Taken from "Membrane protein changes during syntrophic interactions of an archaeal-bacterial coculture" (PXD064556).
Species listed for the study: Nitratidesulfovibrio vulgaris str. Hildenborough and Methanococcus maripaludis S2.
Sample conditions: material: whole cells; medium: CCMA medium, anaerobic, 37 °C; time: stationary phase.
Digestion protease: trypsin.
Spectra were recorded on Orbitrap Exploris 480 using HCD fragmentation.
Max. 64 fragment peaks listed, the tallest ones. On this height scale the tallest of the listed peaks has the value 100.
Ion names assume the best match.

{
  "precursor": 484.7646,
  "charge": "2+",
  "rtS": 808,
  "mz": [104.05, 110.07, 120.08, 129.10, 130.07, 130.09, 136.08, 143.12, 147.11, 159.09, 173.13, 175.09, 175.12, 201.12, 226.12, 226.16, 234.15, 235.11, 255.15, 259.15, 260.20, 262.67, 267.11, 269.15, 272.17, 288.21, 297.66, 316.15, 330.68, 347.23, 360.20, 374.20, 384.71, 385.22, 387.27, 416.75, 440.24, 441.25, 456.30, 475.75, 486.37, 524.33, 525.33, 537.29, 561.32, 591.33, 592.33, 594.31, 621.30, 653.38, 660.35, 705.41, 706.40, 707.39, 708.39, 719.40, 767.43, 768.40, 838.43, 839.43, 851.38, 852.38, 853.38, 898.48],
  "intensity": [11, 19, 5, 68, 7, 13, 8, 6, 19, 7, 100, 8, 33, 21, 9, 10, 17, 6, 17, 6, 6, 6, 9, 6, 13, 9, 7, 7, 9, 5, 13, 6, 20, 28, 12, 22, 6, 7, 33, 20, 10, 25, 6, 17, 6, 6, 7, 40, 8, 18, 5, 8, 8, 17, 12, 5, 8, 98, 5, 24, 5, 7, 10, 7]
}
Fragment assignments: {"y1": 175.12, "y2": 288.21, "y3": 387.27, "y4": 524.33, "y4++": 262.67, "y5": 653.38, "y6": 768.40, "y6++": 384.71, "y7++": 441.25, "b2": 201.12, "b3": 316.15, "a2": 173.13, "imm. H": 110.07}
Peptide: SIDEHVLR
P(correct): 99%
Mods: none
Molecular formula: C41H69N13O14
Calculated mass: 967.5087 Da
Share of listed intensity explained: 37%
Cleavages seen: 7 of 7
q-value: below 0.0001
Protein's organism: Nitratidesulfovibrio vulgaris
Order not shown by the fragments: none